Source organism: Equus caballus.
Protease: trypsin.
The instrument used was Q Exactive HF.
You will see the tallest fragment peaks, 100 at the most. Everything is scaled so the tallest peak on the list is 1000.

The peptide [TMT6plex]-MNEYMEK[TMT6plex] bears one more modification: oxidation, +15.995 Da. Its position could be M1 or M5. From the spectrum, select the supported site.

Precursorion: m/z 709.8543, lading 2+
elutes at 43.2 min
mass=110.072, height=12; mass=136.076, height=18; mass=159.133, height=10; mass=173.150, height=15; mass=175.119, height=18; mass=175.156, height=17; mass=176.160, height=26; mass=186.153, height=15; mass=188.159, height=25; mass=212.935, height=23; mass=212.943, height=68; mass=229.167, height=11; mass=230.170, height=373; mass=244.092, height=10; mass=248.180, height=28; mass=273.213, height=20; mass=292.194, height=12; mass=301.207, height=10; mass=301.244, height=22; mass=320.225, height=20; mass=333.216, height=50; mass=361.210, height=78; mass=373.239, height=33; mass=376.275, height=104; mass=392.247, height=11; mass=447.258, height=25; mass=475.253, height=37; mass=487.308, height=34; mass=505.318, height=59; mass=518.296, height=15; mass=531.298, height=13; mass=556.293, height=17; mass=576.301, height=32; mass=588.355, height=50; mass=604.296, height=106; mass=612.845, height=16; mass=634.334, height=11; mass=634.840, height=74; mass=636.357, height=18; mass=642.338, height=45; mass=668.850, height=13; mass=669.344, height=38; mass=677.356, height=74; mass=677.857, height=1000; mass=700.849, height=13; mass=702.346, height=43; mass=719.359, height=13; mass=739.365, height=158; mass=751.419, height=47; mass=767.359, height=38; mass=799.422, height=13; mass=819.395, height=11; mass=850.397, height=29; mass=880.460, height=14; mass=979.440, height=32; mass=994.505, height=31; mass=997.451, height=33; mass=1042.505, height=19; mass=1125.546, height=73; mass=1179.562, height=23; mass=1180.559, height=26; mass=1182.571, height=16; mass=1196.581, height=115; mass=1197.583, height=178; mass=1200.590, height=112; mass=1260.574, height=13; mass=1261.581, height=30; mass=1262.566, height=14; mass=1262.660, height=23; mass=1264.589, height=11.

Localized to M5: [TMT6plex]-MNEYM[Oxidation]EK[TMT6plex]. M5 fits b1 at 361.210, b3 at 604.296 and b4 at 767.359; the alternative, M1, fails to.

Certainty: 99%
Peak annotations: 376.275 -> y1; 505.318 -> y2; 361.210 -> b1; 475.253 -> b2; 604.296 -> b3; 767.359 -> b4; 487.308 -> y2-H2O; 588.355 -> y3-CH4SO; 634.334 -> y3-H2O; 751.419 -> y4-CH4SO; 880.460 -> y5-CH4SO; 994.505 -> y6-CH4SO; 850.397 -> b5-CH4SO; 979.440 -> b6-CH4SO; 333.216 -> a1; 447.258 -> a2; 576.301 -> a3; 739.365 -> a4; 677.857 -> parent-CH4SO^2; 700.849 -> parent-H2O^2; 136.076 -> immonium Y; 230.170 -> tag ion